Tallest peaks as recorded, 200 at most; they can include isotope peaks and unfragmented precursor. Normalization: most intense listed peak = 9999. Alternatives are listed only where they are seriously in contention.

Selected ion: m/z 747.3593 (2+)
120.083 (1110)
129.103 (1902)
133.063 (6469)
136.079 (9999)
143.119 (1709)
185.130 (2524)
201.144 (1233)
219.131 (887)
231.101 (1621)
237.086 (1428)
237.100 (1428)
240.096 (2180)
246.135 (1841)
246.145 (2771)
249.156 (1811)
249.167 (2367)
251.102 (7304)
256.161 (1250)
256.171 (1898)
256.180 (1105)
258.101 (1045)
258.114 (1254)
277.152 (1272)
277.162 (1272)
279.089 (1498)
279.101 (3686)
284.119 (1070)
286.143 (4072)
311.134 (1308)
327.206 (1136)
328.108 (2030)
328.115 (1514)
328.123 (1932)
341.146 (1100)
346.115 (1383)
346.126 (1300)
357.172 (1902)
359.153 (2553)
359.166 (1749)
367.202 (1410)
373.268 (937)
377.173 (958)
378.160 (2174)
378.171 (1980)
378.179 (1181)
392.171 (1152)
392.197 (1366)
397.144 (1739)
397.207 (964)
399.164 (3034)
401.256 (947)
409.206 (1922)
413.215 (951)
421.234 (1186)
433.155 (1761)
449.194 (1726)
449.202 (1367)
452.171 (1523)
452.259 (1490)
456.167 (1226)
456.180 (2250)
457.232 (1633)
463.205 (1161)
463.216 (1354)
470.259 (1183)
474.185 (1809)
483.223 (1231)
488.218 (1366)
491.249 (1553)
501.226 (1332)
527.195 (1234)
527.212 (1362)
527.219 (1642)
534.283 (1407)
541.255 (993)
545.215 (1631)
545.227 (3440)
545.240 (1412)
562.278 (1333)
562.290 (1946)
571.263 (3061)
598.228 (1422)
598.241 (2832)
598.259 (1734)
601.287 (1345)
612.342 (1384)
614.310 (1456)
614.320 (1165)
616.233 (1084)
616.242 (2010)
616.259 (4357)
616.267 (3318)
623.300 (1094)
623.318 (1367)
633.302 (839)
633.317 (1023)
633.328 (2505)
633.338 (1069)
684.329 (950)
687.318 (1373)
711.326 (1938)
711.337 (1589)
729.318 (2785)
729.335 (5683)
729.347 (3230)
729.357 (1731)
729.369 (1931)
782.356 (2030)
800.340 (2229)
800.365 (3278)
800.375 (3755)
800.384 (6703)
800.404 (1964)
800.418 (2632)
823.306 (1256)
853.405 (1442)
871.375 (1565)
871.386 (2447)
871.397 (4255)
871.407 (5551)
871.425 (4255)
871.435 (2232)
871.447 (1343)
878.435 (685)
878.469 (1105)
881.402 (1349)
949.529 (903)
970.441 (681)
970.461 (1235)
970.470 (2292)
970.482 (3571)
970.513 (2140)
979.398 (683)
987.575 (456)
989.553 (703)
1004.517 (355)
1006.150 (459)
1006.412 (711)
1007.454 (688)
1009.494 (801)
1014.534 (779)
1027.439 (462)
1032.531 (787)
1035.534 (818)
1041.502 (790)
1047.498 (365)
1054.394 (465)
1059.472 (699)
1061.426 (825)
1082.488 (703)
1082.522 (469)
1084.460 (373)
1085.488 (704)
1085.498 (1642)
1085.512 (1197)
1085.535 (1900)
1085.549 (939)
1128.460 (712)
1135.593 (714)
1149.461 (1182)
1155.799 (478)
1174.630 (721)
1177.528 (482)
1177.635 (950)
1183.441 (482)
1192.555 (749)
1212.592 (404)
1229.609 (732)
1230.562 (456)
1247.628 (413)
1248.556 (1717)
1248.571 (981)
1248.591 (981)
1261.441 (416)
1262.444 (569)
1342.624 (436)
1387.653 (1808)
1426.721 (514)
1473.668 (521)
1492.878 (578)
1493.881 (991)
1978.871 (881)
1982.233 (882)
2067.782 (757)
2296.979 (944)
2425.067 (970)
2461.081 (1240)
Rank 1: DTEQAALAAVDYIN, 99%
Modifications: none
Molecular formula: C64H100N16O25
Monoisotopic mass: 1492.7046 Da
Cleavages seen: 11 of 13
Protein match: Alpha-2-HS-glycoprotein (AHSG, P12763)
Protein positions: 36-49
Observed mass: 1492.704 Da
Labelled peaks: 133.06: y1, 246.15: y2, 328.12: b3-H2O, 341.15: int. TEQ-H2O, 346.13: b3, 359.15: int. TEQ, 409.21: y3, 449.20: int. AVDY, 456.18: b4-H2O, 474.19: b4, 491.25: int. VDYI, 527.21: b5-H2O, 545.22: b5, 598.24: b6-H2O, 616.26: b6, 623.30: y5, 711.33: b7-H2O, 729.35: b7, 782.36: b8-H2O, 800.38: b8, 853.41: b9-H2O, 871.41: b9, 878.47: y8, 970.48: b10, 1085.50: b11, 1230.56: b12-H2O, 1248.56: b12

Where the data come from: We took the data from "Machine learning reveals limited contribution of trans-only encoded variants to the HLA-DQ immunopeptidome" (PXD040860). Source species: Homo sapiens. Conditions of this sample: run type: fraction series; strain: IHW09090; material: HLA-homozygous B lymphoblastoid cells; medium: RPMI with 15% fetal bovine serum and sodium pyruvate; extract: HLA-DQ-bound peptides (SPVL3 antibody affinity eluate); fraction: RP-HPLC fraction 23. The peptides were analyzed without enzymatic digestion. Acquisition was done on TripleTOF 5600.